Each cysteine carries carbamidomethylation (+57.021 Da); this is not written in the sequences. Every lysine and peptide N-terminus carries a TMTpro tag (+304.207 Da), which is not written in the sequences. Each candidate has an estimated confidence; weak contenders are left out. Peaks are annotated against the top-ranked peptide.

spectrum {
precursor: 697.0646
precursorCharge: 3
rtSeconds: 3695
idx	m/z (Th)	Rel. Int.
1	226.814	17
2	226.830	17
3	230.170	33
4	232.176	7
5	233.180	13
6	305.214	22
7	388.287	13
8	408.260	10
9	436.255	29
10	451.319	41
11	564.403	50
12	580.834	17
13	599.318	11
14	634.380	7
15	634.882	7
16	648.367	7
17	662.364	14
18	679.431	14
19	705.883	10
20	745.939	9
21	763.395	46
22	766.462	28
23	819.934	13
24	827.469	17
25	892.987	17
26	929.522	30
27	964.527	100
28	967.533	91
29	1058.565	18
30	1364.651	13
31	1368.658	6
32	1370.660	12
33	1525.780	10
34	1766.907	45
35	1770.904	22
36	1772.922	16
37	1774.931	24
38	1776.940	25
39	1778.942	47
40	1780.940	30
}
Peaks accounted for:
451.319 y1
564.403 y2
679.431 y3
766.462 y4
929.522 y5
1058.565 y6
745.939 y7 2+
827.469 y8 2+
436.255 b1
599.318 b2
580.834 b4 2+
662.364 b5 2+
705.883 b6 2+
1525.780 b7
763.395 b7 2+
819.934 b8 2+
408.260 a1
305.214 cleaved tag
What it could be:
1. MYKEYSDLK, very high
PTMs: only the fixed ones; Elemental formula: C77[13C]21H156N14[15N]6O26S; Calculated monoisotopic mass: 2088.1747 Da; Error: -1.3 ppm; Intensity explained: 41%; Bond coverage: 8 of 8; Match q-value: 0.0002; Protein: UDP-N-acetylmuramoylalanine--D-glutamate ligase (murD, Q6MIF8); Position in protein: 1-9; Organism: Bdellovibrio bacteriovorus

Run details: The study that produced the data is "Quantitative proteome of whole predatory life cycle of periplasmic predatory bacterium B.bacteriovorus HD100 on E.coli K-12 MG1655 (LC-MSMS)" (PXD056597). The sample is from Bdellovibrio bacteriovorus HD100. Digestion of the proteins employed trypsin. MS used: Orbitrap Fusion Lumos.